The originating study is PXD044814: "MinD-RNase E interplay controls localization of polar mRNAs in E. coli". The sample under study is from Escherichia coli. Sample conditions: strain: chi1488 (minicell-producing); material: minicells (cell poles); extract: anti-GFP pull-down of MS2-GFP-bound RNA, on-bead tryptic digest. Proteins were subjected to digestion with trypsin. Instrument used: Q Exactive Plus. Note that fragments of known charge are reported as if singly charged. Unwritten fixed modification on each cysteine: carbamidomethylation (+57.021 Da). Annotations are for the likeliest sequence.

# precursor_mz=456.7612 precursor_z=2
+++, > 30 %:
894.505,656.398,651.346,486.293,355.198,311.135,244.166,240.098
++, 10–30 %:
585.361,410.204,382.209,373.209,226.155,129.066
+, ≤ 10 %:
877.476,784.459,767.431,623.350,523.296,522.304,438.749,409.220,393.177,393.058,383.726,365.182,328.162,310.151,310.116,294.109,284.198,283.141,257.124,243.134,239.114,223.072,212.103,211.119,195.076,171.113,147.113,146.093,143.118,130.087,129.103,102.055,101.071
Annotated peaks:
a1	101.071
imm. E	102.055
y1-H2O	129.103
y1-NH3	130.087
int. AV-CO	143.118
y1	147.113
int. AV	171.113
y2-H2O	226.155
b2-H2O	239.114
b2-NH3	240.098
int. IE	243.134
y2	244.166
b2	257.124
int. AVI	284.198
b3-H2O	310.151
b3-NH3	311.135
b3	328.162
y3-H2O	355.198
y3	373.209
y7-H2O^2	383.726
b4-H2O	409.220
b4-NH3	410.204
y4	486.293
b5-H2O	522.304
y5	585.361
b6-H2O	651.346
y6	656.398
y7-NH3	767.431
y7	784.459
Sequence: QQAVIEPK 99%
Chemical formula: C40H69N11O13; Cleavages seen: 7 of 7; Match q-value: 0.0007; Protein: Cell division protein DamX (damX, Q8X826); Location: 259-266; Species: Escherichia coli; Neutral mass: 911.508 Da